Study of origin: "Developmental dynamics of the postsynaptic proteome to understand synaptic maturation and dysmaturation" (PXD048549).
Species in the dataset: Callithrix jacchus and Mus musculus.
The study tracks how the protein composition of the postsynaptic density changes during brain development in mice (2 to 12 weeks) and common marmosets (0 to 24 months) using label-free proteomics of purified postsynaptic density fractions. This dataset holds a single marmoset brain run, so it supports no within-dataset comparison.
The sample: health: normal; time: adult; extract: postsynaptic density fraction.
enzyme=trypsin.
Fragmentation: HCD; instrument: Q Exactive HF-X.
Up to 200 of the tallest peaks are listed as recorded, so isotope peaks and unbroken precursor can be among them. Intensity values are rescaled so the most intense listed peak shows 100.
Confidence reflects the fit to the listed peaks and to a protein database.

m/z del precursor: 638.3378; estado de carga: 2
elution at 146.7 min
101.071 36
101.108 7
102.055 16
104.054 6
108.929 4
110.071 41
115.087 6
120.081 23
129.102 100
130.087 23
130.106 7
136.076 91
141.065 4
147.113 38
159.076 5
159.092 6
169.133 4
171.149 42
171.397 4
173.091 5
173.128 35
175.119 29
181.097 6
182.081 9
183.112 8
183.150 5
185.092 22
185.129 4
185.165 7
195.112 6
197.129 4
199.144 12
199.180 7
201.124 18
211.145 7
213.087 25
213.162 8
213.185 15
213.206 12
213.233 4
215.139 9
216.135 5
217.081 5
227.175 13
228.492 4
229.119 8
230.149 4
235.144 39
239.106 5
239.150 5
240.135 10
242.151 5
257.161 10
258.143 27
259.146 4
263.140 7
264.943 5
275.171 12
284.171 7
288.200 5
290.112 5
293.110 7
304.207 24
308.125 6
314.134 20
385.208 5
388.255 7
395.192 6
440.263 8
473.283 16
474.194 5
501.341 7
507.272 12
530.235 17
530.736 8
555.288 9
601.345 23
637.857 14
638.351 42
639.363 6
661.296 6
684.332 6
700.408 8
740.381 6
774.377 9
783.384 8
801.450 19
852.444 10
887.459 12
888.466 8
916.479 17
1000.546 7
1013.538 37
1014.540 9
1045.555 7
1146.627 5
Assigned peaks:
y1 +R: 175.119
y2 +L: 288.200
y4 +GQ: 473.283
y5 +Q: 601.345
y6 +V: 700.408
y7 +T: 801.450
y8 +D: 916.479
y9 +P: 1013.538
y9++: 507.272
b2 +VY: 263.140
a2: 235.144
int PDT: 314.134
imm. Q: 101.071
imm. Y: 136.076
y9 iso1: 1014.540
Likeliest peptide: VYPDTVQGQLR
ID confidence: 99%
Modified residues: none
Formula: C56H90N16O18
Share of listed intensity explained: 28%
Backbone bonds with an ion: 8 of 10
Protein: Neurofascin (NFASC, F7ICM9)
Residues: 968-978
Protein's organism: Callithrix jacchus
Stretches of unproven order: V1-Y2, G8-Q9